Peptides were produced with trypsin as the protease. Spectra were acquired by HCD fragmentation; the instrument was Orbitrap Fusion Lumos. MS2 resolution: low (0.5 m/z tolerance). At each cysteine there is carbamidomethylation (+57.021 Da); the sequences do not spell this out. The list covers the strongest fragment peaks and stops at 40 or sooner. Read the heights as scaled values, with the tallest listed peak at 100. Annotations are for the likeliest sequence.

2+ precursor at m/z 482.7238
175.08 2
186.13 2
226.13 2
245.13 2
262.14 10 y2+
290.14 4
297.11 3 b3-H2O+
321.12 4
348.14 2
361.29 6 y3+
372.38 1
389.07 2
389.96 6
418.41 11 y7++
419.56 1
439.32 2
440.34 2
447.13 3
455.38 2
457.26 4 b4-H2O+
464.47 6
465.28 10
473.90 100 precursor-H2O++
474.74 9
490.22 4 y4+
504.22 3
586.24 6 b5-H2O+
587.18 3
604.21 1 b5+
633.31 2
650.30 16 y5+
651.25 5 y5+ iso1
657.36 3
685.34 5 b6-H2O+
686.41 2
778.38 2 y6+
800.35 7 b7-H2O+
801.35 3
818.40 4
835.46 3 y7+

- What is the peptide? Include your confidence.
  EGKCEVDK
Posterior probability: 0.99

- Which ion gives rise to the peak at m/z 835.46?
  At m/z 835.46 the ion is y7+, which denotes the last 7 residues (GKCEVDK), charge 1+.